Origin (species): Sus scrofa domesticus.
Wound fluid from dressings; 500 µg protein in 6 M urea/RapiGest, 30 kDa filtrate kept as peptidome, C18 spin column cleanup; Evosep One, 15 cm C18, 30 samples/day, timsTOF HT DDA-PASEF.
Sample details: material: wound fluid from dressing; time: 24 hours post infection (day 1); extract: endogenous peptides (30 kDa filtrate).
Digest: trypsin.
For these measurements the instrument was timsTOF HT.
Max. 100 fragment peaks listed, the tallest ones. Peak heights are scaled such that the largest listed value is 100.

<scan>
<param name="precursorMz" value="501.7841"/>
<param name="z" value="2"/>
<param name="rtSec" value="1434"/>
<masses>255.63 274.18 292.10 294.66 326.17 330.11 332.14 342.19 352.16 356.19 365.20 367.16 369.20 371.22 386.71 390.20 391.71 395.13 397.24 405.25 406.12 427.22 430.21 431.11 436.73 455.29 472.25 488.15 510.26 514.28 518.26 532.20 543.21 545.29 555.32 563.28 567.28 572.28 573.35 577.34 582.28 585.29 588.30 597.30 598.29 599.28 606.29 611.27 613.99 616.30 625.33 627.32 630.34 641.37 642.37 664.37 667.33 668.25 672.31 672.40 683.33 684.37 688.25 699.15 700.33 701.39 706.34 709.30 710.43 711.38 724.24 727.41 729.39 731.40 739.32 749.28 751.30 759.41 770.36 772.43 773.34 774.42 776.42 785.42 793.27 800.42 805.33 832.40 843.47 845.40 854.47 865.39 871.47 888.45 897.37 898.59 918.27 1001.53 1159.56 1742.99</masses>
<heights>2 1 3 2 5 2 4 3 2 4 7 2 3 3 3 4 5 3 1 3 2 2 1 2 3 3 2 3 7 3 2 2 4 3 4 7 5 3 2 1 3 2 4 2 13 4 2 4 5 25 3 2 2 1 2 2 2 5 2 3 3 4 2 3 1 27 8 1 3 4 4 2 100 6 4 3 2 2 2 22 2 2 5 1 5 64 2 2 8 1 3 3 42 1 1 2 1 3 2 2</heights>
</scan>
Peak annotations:
274.18: y3
430.21: b4
616.30: b6
729.39: b7
365.20: b7^2
800.42: b8
871.47: b9
598.29: b6-H2O
599.28: b6-NH3
711.38: b7-H2O
356.19: b7-H2O^2
391.71: b8-H2O^2
701.39: a7
772.43: a8
843.47: a9
Possible peptides:
- ERSGVSLAAL	highly likely, 95%
Modifications: none | Intensity explained: 58% | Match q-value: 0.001 | Cleavage: one end was not made by the enzyme | Order taken from the database: E1-G4, V5-S6